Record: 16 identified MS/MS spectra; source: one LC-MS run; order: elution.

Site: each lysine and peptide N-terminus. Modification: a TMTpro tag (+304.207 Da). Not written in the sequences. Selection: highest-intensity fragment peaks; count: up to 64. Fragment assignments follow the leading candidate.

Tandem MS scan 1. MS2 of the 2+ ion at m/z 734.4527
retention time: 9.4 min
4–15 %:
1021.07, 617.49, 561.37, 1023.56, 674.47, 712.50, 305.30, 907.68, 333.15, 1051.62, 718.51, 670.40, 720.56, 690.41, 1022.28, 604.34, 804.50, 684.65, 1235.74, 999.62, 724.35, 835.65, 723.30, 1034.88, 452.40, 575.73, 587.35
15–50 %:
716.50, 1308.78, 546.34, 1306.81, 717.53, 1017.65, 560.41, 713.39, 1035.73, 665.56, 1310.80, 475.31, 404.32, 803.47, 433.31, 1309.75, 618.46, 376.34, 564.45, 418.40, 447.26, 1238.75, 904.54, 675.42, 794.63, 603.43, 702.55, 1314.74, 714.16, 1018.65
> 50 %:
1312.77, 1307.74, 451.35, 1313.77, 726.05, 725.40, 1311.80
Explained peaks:
* 433.31 = b1
* 451.35 = y1
* 452.40 = y1 iso1
* 546.34 = y2-H2O
* 561.37 = b2
* 564.45 = y2
* 665.56 = y3
* 674.47 = b3
* 725.40 = p-H2O 2+
* 794.63 = y4
* 803.47 = b4
* 804.50 = b4 iso1
* 904.54 = b5
* 907.68 = y5
* 999.62 = b6-H2O
* 1017.65 = b6
* 1035.73 = y6
Plausible peptides: {"QQLETLK": "confident"}

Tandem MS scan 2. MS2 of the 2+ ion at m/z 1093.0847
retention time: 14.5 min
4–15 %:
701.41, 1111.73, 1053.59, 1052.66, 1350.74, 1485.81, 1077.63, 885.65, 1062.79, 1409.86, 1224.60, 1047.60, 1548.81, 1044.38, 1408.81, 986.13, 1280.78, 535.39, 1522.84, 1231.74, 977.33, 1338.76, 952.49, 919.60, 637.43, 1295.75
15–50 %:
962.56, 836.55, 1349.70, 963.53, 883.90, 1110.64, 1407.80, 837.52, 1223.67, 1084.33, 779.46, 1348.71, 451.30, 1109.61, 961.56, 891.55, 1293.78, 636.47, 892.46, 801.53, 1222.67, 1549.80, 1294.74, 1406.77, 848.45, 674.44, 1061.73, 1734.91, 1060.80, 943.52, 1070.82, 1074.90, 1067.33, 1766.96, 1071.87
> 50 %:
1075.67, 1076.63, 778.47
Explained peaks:
* 451.30 = y1
* 535.39 = b2
* 636.47 = y3
* 637.43 = y3 iso1
* 778.47 = b4
* 779.46 = b4 iso1
* 836.55 = y5
* 891.55 = b5
* 962.56 = b6
* 963.53 = b6 iso1
* 1052.66 = y7
* 1075.67 = b7
* 1076.63 = b7 iso1
* 1109.61 = y8
* 1222.67 = y9
* 1293.78 = y10
* 1294.74 = y10 iso1
* 1348.71 = b10
* 1406.77 = y11
* 1548.81 = b12
Plausible peptides: {"TEQDLALGTDAEGQK picked at isotope +1": "probable"}

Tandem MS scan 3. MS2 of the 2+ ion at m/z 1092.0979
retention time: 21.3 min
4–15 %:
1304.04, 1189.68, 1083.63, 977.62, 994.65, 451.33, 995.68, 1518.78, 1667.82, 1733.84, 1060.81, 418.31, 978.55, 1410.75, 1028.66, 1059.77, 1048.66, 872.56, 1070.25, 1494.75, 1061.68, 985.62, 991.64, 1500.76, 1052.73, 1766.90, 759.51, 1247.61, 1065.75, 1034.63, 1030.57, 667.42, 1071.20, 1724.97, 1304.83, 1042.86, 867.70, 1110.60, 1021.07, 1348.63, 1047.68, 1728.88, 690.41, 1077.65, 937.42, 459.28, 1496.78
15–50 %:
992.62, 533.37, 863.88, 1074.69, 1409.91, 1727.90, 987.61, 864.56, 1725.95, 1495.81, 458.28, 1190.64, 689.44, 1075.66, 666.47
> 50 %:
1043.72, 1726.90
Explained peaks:
* 418.31 = b1
* 451.33 = y1
* 666.47 = y3
* 667.42 = y3 iso1
* 689.44 = b4
* 690.41 = b4 iso1
* 759.51 = b11 2+
* 977.62 = y6-NH3
* 978.55 = y6-NH3 iso1
* 994.65 = y6
* 1074.69 = b7
* 1075.66 = b7 iso1
* 1189.68 = b8
* 1494.75 = y10
* 1500.76 = b11-NH3
Plausible peptides: {"LVGDFTHDQSISQK": "probable"}

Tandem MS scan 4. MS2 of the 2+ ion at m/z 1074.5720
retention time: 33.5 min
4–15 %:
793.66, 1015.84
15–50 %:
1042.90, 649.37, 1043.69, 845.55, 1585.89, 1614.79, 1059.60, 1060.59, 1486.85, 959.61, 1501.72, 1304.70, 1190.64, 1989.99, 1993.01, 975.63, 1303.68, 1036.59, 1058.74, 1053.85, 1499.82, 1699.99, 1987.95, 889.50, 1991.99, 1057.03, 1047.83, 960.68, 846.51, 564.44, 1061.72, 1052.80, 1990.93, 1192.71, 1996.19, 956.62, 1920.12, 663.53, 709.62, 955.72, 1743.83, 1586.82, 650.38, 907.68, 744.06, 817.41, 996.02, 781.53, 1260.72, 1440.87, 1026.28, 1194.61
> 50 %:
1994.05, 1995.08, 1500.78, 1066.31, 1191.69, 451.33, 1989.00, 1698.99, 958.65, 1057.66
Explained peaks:
* 649.37 = b3
* 650.38 = b3 iso1
* 817.41 = a5
* 845.55 = b5
* 846.51 = b5 iso1
* 889.50 = y8
* 958.65 = b6
* 959.61 = b6 iso1
* 1059.60 = y10
* 1190.64 = y11
* 1303.68 = y12
* 1499.82 = y14
Plausible peptides: {"TENPVIMGLSSQNGQLR": "probable"}

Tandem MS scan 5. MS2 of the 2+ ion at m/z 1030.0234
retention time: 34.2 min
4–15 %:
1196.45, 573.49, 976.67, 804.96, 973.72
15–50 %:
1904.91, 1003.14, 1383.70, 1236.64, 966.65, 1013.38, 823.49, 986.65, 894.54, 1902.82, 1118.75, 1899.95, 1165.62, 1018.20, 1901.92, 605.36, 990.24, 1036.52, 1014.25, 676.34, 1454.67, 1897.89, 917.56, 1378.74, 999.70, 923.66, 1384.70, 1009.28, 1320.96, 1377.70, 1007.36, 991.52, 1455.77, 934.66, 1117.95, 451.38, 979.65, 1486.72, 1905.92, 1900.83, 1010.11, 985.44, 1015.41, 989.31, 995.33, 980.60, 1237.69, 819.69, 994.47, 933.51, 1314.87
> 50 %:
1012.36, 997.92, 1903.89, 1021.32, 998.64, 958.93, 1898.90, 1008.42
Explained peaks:
* 573.49 = y5
* 605.36 = b3
* 676.34 = b4
* 823.49 = b5
* 894.54 = b6
* 979.65 = y8
* 1021.32 = p-H2O 2+
* 1036.52 = y9
* 1165.62 = y10
* 1236.64 = y11
* 1237.69 = y11 iso1
* 1383.70 = y12
* 1384.70 = y12 iso1
* 1454.67 = y13
* 1455.77 = y13 iso1
* 1486.72 = b11
Plausible peptides: {"GNEAFAEGNYETAILR": "probable"}

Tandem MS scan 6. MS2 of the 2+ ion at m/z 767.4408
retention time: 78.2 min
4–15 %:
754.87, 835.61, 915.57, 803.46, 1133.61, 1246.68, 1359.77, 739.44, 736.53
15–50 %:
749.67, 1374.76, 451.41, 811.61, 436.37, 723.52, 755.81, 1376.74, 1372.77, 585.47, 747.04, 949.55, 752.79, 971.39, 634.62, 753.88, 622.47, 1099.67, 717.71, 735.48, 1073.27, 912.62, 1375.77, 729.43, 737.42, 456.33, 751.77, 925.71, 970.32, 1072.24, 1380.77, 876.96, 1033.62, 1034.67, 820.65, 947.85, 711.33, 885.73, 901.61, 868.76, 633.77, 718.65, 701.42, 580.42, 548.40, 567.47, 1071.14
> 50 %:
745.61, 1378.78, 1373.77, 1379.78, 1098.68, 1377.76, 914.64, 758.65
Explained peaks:
* 436.37 = b1
* 585.47 = y5
* 622.47 = b2
* 723.52 = b3
* 758.65 = p-H2O 2+
* 811.61 = y7
* 820.65 = b4
* 912.62 = y8
* 949.55 = b5
* 1098.68 = y9
* 1099.67 = y9 iso1
* 1133.61 = b7
* 1246.68 = b8
* 1359.77 = b9
Plausible peptides: {"MWTPELAILR": "confident"}

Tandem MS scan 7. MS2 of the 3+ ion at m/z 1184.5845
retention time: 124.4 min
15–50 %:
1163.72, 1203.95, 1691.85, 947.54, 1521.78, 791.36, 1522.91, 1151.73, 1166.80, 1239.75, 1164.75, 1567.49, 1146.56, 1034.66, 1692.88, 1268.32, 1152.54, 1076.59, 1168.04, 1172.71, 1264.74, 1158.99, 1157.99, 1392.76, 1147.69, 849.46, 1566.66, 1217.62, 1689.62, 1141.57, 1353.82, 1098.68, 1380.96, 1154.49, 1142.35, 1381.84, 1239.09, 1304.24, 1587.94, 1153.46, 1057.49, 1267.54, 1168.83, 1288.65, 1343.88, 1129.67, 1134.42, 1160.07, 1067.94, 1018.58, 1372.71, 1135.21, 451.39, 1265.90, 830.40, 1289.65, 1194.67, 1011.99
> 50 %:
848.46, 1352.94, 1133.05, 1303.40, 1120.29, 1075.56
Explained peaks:
* 791.36 = y8
* 830.40 = y9-H2O
* 848.46 = y9
* 849.46 = y9 iso1
* 947.54 = y10
* 1018.58 = y11
* 1034.66 = b6
* 1057.49 = y12-H2O
* 1067.94 = b17 2+
* 1075.56 = y12
* 1076.59 = y12 iso1
* 1133.05 = b18 2+
* 1146.56 = y13
* 1147.69 = y13 iso1
* 1163.72 = b7
* 1164.75 = b7 iso1
* 1194.67 = b20-H2O 2+
* 1203.95 = b20 2+
* 1217.62 = y14
* 1239.09 = b21 2+
* 1264.74 = b8
* 1265.90 = b8 iso1
* 1267.54 = b22 2+
* 1288.65 = y15
* 1289.65 = y15 iso1
* 1303.40 = b23 2+
* 1343.88 = b24-H2O 2+
* 1352.94 = b24 2+
* 1392.76 = b9
* 1521.78 = b10
* 1522.91 = b10 iso1
* 1689.62 = b32 2+
* 1691.85 = b12
* 1692.88 = b12 iso1
Plausible peptides: {"FLLQEVETQEGLGDAEAEAAAGAVGGGGTSAWR": "probable"}

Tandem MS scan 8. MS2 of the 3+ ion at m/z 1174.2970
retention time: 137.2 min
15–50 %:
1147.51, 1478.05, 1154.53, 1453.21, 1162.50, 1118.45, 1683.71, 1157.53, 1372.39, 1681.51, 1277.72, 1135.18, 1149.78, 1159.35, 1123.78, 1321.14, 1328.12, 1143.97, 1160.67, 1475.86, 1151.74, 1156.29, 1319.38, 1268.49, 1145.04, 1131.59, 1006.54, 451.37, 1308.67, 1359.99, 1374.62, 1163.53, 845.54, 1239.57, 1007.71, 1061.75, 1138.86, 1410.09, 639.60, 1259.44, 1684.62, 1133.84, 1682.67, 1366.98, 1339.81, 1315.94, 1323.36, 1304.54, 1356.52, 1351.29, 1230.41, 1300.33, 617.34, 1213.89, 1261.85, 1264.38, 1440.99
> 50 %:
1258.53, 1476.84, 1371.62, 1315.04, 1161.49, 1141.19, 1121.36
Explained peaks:
* 617.34 = y5
* 639.60 = b6 2+
* 845.54 = b5
* 1006.54 = y8
* 1121.36 = y9
* 1143.97 = b15 2+
* 1258.53 = b17 2+
* 1277.72 = b6
* 1315.04 = b18 2+
* 1371.62 = b19 2+
* 1453.21 = b20 2+
Plausible peptides: {"AVQEIKPGEEVFTSYIDLLYPTEDR": "probable"}

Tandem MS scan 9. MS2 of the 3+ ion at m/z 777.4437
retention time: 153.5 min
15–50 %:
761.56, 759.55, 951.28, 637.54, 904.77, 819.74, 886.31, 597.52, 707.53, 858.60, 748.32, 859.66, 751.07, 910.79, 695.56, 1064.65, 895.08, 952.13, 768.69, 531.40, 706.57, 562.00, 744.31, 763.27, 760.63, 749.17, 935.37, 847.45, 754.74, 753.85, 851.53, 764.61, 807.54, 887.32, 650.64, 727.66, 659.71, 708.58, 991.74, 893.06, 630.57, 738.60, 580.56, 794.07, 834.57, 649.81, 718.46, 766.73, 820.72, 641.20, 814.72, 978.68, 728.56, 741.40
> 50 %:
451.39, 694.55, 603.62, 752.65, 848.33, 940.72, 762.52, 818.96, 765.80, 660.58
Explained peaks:
* 451.39 = y1
* 562.00 = b8 2+
* 597.52 = b9 2+
* 637.54 = y2
* 641.20 = b10 2+
* 694.55 = y3
* 695.56 = y3 iso1
* 762.52 = b12 2+
* 807.54 = y4
* 818.96 = b13 2+
* 940.72 = b15 2+
Plausible peptides: {"LTSALFNAASGWLGWK": "probable"}

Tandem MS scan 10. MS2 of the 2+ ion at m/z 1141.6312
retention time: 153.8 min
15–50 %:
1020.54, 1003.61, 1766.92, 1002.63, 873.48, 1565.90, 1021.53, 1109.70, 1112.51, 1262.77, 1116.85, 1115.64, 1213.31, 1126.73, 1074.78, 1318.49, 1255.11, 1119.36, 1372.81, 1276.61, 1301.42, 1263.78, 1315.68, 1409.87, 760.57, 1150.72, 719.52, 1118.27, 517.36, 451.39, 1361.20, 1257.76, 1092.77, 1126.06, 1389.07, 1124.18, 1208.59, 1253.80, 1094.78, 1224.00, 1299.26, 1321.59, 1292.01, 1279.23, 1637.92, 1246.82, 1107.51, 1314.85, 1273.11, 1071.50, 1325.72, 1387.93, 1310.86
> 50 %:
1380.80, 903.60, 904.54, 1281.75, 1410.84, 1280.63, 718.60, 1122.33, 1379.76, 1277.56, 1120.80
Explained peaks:
* 517.36 = b2
* 873.48 = b5
* 903.60 = y8
* 1002.63 = y9
* 1020.54 = b6
* 1115.64 = b7-H2O
* 1262.77 = y11
* 1263.78 = y11 iso1
* 1280.63 = b8
* 1379.76 = b9
* 1409.87 = y12
Plausible peptides: {"PDENIFLFVPNLIGYAR": "probable"}

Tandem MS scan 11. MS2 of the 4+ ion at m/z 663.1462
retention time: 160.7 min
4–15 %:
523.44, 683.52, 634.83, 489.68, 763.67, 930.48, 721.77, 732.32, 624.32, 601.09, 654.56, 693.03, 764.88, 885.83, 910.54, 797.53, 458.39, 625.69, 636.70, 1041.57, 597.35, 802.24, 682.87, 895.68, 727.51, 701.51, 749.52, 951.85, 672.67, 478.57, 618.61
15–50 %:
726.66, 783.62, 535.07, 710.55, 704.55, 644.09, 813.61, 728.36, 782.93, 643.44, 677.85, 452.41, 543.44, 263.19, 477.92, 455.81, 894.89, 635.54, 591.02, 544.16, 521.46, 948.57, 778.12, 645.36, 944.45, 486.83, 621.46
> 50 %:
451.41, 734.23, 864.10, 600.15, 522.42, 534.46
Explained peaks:
* 451.41 = y1
* 452.41 = y1 iso1
* 522.42 = y2
* 523.44 = y2 iso1
* 600.15 = b9 2+
* 618.61 = y3-NH3
* 635.54 = y3
* 636.70 = y3 iso1
* 643.44 = b10 2+
* 682.87 = y10 2+
* 701.51 = b4
* 726.66 = y11 2+
* 763.67 = y4
* 782.93 = y12 2+
* 802.24 = b13 2+
* 894.89 = b15 2+
* 944.45 = b16 2+
Plausible peptides: {"LLVALGTLISDDSNAVQLAK": "probable"}

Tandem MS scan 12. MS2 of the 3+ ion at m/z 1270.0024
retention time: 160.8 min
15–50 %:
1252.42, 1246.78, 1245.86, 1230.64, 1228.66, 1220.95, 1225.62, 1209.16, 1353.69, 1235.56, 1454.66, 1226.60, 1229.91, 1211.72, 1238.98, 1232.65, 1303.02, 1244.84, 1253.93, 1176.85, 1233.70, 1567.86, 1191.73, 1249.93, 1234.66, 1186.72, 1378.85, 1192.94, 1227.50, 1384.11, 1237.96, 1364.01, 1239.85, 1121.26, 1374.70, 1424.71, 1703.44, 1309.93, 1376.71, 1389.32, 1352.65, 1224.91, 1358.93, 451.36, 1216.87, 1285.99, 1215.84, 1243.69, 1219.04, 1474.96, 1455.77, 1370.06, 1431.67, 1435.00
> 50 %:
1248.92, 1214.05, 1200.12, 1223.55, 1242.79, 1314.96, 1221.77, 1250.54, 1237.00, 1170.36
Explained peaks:
* 451.36 = y1
* 1121.26 = y17 2+
* 1235.56 = y19 2+
* 1250.54 = b21 2+
* 1285.99 = b22 2+
* 1309.93 = y8
* 1370.06 = b23-H2O 2+ or b23-NH3 2+
* 1378.85 = b23 2+
* 1424.71 = y9
* 1435.00 = b24 2+
* 1454.66 = b11
* 1455.77 = b11 iso1
* 1567.86 = b12
Plausible peptides: {"VPVSEGLEHSDLPDGTGEFLDAWLM[+15.9949]LVEK": "probable"}

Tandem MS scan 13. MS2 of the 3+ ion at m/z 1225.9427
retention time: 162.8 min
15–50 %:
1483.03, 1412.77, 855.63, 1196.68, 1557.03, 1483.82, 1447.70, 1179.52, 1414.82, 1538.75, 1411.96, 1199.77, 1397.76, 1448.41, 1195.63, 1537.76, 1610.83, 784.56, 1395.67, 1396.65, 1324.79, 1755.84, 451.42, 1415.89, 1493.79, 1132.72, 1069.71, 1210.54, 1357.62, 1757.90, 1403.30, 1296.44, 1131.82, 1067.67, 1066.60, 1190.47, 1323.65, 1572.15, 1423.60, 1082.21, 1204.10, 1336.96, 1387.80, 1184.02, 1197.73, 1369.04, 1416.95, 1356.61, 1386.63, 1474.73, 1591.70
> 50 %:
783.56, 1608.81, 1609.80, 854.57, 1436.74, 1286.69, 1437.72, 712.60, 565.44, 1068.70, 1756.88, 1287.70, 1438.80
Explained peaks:
* 451.42 = y1
* 565.44 = y2
* 712.60 = y3
* 783.56 = y4
* 784.56 = y4 iso1
* 854.57 = y5
* 855.63 = y5 iso1
* 1066.60 = b7
* 1068.70 = y7
* 1069.71 = y7 iso1
* 1082.21 = b16 2+
* 1131.82 = b17 2+
* 1195.63 = b8 or b18 2+
* 1199.77 = y8
* 1286.69 = y9
* 1287.70 = y9 iso1
* 1323.65 = b9
* 1411.96 = b22 2+
* 1414.82 = y10
* 1415.89 = y10 iso1
* 1436.74 = b10
* 1437.72 = b10 iso1
* 1483.03 = b24 2+
* 1537.76 = b11
* 1538.75 = b11 iso1
Plausible peptides: {"VGTDM[+15.9949]LEEQITAFEDYVQSMDVAAFNK": "confident"}

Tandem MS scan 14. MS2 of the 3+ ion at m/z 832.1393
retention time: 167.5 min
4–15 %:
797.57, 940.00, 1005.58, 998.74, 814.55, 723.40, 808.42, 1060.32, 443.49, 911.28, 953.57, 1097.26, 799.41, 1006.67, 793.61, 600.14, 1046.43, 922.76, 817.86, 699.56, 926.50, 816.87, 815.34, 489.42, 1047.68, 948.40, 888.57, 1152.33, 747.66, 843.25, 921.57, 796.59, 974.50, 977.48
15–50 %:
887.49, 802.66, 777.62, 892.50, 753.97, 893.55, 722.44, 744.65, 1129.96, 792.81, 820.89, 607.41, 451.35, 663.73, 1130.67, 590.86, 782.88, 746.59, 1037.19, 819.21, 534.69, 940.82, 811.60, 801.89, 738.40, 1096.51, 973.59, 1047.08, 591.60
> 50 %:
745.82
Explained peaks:
* 489.42 = b2
* 607.41 = y5
* 699.56 = b4
* 722.44 = y6
* 723.40 = y6 iso1
* 745.82 = b10 2+
* 887.49 = b13 2+
* 892.50 = y8
* 998.74 = b6
* 1005.58 = y9
* 1060.32 = y18 2+
* 1096.51 = b17 2+
Plausible peptides: {"ALPLWLSLQYLGLDGFVER": "probable"}

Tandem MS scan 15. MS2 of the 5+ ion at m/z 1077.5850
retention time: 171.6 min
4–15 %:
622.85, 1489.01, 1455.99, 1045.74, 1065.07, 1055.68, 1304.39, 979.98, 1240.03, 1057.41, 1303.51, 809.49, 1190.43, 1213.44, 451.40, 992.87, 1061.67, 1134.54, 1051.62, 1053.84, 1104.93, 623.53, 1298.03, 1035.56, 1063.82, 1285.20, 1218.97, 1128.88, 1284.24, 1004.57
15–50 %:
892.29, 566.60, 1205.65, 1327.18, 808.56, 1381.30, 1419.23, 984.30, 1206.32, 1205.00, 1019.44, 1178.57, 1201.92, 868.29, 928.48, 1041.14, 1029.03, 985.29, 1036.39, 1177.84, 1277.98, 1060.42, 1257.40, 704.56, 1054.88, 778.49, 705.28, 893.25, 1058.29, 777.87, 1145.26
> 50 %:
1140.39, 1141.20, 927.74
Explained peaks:
* 451.40 = y1
* 566.60 = y7 2+
* 622.85 = y8 2+
* 704.56 = y9 2+
* 777.87 = y10 2+
* 808.56 = b4
* 809.49 = b4 iso1
* 868.29 = b10 2+
* 892.29 = y12 2+
* 984.30 = y14 2+
* 992.87 = y23 3+
* 1054.88 = b13 2+
* 1303.51 = b18 2+
Plausible peptides: {"EQFVPGPNEKPLYTAEPVTLEDLQLLADLFYLPYEHGPK": "probable"}

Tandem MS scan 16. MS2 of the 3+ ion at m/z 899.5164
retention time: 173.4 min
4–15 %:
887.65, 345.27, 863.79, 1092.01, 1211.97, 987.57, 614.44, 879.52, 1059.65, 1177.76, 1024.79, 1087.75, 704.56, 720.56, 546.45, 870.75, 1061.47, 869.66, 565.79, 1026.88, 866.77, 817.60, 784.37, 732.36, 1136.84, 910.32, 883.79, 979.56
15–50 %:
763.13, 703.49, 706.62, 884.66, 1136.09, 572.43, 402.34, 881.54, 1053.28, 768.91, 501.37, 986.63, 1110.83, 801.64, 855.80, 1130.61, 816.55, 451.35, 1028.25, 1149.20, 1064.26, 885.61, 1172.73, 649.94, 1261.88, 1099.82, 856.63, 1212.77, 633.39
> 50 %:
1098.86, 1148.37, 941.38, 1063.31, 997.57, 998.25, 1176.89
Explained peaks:
* 345.27 = y3
* 402.34 = y4
* 501.37 = y5
* 572.43 = y6
* 633.39 = b3
* 703.49 = y7
* 704.56 = y7 iso1
* 706.62 = b11 2+
* 720.56 = b4
* 763.13 = b12 2+
* 784.37 = y15 2+
* 816.55 = y8
* 941.38 = b15 2+
* 986.63 = y10
* 987.57 = y10 iso1
* 997.57 = b16 2+
* 1059.65 = b7
* 1063.31 = b17 2+
* 1098.86 = b18 2+
* 1130.61 = b8
* 1148.37 = b19 2+
* 1172.73 = y11
* 1176.89 = b20 2+
* 1261.88 = b22 2+
Plausible peptides: {"SQLSPLEAPALLWGLLMAVGAVR": "probable"}

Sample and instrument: Species: Homo sapiens. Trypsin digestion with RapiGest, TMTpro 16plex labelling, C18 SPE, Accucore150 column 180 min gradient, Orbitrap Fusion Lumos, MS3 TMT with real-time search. Experimental condition: strain: HEK293T; material: cultured cells; extract: AHA-labelled newly synthesized proteins, streptavidin enrichment. Cleaved with trypsin. Which instrument and fragmentation? Orbitrap Fusion Lumos and CID. Expect fragment mass errors of up to 0.5 m/z.